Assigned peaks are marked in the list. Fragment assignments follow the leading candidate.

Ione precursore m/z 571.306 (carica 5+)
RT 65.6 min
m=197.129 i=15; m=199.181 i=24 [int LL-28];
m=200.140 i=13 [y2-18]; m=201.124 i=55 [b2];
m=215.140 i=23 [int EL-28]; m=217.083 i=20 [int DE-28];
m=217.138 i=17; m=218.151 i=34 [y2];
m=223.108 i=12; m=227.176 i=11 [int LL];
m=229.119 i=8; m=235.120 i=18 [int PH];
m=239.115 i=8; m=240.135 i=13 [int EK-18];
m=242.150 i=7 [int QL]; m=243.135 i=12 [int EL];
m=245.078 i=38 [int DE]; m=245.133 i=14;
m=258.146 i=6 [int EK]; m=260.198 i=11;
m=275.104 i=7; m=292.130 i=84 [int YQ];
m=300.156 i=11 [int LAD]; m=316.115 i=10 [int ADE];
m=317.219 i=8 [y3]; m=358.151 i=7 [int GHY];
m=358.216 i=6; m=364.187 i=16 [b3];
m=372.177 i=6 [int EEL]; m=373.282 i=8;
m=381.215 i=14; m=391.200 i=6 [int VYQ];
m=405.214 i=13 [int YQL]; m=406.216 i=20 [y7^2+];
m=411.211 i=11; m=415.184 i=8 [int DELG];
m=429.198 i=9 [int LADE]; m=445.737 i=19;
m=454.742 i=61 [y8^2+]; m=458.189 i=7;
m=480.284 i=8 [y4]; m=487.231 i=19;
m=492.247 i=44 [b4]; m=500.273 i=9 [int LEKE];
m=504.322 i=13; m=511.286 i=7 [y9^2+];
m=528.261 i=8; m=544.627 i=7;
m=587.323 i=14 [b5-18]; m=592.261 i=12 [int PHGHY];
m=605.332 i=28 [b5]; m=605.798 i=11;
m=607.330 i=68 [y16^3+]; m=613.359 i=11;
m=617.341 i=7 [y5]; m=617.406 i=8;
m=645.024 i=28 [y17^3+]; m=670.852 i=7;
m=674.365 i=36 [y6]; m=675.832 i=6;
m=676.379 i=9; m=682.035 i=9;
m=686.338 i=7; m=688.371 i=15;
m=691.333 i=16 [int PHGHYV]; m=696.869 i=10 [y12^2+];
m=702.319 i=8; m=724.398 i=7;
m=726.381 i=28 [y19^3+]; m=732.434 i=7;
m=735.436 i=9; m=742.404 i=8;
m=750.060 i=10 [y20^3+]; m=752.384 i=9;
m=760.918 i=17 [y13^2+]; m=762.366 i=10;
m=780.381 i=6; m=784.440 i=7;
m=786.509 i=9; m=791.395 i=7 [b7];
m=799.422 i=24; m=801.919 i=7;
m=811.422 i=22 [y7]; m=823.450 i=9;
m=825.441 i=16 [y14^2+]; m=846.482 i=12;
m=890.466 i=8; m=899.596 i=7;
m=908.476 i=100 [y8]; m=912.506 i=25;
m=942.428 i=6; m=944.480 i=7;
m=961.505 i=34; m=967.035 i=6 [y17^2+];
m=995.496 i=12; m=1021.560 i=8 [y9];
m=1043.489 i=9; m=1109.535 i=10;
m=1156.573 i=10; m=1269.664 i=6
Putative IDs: {"TVYQLADELGLEKEELLPHGHYVAK": "99%"}
PTMs: none; Theoretical neutral mass: 2851.4756 Da; Intensity explained: 65%; Cleavages seen: 19 of 24; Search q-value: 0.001; Precursor neutral mass: 2851.494 Da

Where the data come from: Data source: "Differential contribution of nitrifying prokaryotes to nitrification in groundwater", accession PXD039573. The sample: material: groundwater filter biomass (0.2 µm); setting: karstic carbonate rock aquifer groundwater; extract: phenol-chloroform protein extract, in-gel tryptic digest. Digestion protease: trypsin. The measurements used Q Exactive HF as the mass spectrometer and HCD for fragmentation.